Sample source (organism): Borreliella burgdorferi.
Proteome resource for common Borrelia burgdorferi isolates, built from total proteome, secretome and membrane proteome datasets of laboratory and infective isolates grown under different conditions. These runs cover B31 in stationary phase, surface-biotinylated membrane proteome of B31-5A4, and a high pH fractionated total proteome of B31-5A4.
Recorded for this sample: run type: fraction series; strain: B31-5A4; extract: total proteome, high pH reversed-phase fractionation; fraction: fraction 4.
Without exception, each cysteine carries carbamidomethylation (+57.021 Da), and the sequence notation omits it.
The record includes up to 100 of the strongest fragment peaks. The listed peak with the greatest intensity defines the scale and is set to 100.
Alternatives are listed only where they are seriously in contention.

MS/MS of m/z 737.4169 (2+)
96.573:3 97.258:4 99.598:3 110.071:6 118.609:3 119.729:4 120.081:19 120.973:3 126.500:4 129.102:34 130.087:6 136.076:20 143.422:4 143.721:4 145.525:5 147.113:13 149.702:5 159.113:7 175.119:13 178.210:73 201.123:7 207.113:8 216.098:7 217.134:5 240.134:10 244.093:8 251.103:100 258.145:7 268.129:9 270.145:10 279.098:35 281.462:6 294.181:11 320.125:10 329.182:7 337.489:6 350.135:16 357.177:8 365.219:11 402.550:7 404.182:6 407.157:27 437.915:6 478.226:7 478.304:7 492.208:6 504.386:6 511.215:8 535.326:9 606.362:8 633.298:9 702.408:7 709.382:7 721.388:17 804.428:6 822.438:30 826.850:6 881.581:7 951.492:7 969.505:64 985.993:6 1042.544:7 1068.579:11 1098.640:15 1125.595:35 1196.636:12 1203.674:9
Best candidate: (+42.01)-SKLPALTEINAFK, 0.95
Chemical formula: C68H112N16O20 | Cleavages seen: 6 of 12 | Stretches of unproven order: S1-K2, L3-L6, E8-N10
Fragment annotation: imm(F) (120.081), y1-H2O (129.102), y1-NH3 (130.087), y1 (147.113), b2-H2O (240.134), b2 (258.145), y2 (294.181), y3 (365.219), y6 (721.388), y7-H2O (804.428), y7 (822.438)